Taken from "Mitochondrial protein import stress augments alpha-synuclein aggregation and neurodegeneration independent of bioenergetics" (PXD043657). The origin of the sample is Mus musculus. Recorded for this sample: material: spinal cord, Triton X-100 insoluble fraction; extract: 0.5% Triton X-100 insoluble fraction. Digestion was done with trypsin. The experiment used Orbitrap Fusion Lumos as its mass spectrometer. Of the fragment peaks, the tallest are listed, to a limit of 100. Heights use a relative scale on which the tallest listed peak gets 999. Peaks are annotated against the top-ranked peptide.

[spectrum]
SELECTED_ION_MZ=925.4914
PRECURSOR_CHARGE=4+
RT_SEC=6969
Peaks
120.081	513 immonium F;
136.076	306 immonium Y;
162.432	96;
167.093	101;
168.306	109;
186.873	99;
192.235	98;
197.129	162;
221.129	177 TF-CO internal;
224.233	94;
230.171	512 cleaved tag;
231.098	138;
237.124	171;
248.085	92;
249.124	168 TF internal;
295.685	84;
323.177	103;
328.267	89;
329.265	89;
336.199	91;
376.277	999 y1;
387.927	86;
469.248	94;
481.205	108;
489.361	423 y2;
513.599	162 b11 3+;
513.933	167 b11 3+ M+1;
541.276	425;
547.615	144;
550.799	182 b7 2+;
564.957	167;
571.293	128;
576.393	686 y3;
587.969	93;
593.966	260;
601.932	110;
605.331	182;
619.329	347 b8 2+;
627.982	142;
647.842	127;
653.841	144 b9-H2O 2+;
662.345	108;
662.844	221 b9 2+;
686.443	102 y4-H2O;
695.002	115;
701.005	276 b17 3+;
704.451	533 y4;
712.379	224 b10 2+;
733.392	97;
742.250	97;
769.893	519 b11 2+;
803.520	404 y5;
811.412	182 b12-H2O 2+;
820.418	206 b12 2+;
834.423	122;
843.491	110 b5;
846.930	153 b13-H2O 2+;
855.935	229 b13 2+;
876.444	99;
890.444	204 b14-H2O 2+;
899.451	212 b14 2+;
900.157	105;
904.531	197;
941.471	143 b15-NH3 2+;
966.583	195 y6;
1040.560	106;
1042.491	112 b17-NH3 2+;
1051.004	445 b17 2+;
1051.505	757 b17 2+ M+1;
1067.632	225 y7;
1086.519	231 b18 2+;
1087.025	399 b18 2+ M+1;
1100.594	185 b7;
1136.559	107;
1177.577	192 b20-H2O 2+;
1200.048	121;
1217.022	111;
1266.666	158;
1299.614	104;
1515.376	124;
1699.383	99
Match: [+229.1629]-SRQELEQHSVDTASTSDAVTFITYVQSLK[+229.1629]
Reliability: 99%
Theoretical neutral mass: 3697.9205 Da | Mass error: +4.3 ppm | Share of listed intensity explained: 67% | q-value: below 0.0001 | Protein: Cytoplasmic dynein 1 heavy chain 1 (Dync1h1, Q9JHU4) | Location: 1147-1175 | Measured neutral mass: 3697.936 Da | Stretches of unproven order: S1-L5, E6-Q7, T15-D17, V19-I22